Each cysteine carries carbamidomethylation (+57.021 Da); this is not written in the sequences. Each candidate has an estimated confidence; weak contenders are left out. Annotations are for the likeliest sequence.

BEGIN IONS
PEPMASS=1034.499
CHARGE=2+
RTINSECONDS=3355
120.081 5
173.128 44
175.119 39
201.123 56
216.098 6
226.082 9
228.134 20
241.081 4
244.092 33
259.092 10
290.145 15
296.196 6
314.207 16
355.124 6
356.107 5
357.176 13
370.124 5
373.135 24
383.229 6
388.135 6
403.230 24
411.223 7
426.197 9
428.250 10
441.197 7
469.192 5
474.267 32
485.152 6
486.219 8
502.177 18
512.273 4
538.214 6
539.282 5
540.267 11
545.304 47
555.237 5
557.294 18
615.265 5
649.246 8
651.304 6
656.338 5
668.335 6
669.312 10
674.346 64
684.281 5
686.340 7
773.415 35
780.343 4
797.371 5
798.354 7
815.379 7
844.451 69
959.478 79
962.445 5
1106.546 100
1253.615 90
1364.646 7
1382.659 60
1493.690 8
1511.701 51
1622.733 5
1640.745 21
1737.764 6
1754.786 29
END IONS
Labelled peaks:
  1106.55 y(10)
  1253.62 y(11)
  959.48 y(9)
  844.45 y(8)
  674.35 y(6)
  1382.66 y(12)
  201.12 b(2)
  1511.70 y(13)
  545.30 y(5)
  173.13 a(2)
  175.12 y(1)
  773.42 y(7)
  244.09 internal NE
  474.27 y(4)
  1754.79 y(15)
  403.23 y(3)
  373.14 internal NEE
  1640.75 y(14)
  228.13 internal IN
  557.29 b(5)
  502.18 internal NEEE
  314.21 b(3)
  290.15 y(2)
  357.18 internal INE
  540.27 b(5)-NH3
  259.09 internal EE
  669.31 b(6)-NH3
  428.25 b(4)
  226.08 internal NE-H2O
  1493.69 y(13)-H2O
  486.22 internal INEE
  815.38 b(7)
  1364.65 y(12)-H2O
  798.35 b(7)-NH3
  411.22 b(4)-NH3
  686.34 b(6)
  1737.76 y(15)-NH3
  216.10 internal NE-CO
  296.20 b(3)-H2O
  388.14 internal EEE
  355.12 internal NEE-H2O
  120.08 imm F
  539.28 b(5)-H2O
  1622.73 y(14)-H2O
  962.45 b(8)
  797.37 b(7)-H2O
  656.34 y(6)-H2O
  370.12 internal EEE-H2O
  241.08 internal EE-H2O
Possible sequences:
- SLINEEEFFDAVEAALDR (0.99)
PTMs: none
Molecular formula: C91H138N22O33
Matched intensity: 93%
Cleavages seen: 16 of 17
Protein's organism: Homo sapiens
Precursor neutral mass: 2066.983 Da
Stretches of unproven order: S1-L2

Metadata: Species: Homo sapiens. The experiment used HCD for fragmentation.